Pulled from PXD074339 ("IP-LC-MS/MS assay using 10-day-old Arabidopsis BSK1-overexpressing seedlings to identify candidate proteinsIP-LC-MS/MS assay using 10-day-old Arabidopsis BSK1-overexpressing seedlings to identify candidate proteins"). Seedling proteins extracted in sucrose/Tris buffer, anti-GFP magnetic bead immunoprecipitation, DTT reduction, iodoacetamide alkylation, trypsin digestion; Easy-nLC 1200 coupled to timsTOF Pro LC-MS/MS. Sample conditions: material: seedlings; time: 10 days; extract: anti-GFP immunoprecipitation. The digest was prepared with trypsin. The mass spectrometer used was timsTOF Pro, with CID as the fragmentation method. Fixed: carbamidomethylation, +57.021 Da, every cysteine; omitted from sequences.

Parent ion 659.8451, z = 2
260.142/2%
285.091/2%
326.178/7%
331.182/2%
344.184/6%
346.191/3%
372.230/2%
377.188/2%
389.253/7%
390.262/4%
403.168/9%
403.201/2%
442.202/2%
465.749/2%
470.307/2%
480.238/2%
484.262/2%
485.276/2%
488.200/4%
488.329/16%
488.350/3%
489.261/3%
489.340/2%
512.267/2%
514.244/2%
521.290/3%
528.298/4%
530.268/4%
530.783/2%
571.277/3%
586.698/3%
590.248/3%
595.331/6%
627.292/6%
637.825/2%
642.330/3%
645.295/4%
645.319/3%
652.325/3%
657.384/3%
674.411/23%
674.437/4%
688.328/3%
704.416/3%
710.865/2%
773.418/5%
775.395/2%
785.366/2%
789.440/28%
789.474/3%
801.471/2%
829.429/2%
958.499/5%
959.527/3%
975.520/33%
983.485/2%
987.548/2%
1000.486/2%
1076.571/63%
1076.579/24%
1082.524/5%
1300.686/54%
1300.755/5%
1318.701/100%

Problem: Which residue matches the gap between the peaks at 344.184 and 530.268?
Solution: The spacing comes out at 186.084. That corresponds to tryptophan (W), residue mass 186.079.

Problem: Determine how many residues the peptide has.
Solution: The peptide has 10 residues.

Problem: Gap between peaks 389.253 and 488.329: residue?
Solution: gap=99.076; residue=valine (V); residue mass=99.068

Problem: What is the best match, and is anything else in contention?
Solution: EITWDWVNKK (0.99)

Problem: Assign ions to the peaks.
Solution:
| m/z | ion |
|---|---|
| 326.178 | b(3)-H2O |
| 344.184 | b(3) |
| 372.230 | y(3)-NH3 |
| 389.253 | y(3) |
| 403.168 | TWD internal |
| 488.200 | WDW internal |
| 488.329 | y(4) |
| 512.267 | b(4)-H2O |
| 528.298 | WVNK internal |
| 530.268 | b(4) |
| 595.331 | y(9)++ |
| 627.292 | b(5)-H2O |
| 645.295 | b(5) |
| 657.384 | y(5)-NH3 |
| 674.411 | y(5) |
| 789.440 | y(6) |
| 958.499 | y(7)-NH3 |
| 975.520 | y(7) |
| 1076.571 | y(8) |
| 1318.701 | parent |

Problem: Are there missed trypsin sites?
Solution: 1 missed, following K9.

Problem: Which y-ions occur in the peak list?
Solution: y3, y4, y5, y6, y7, y8 and y9.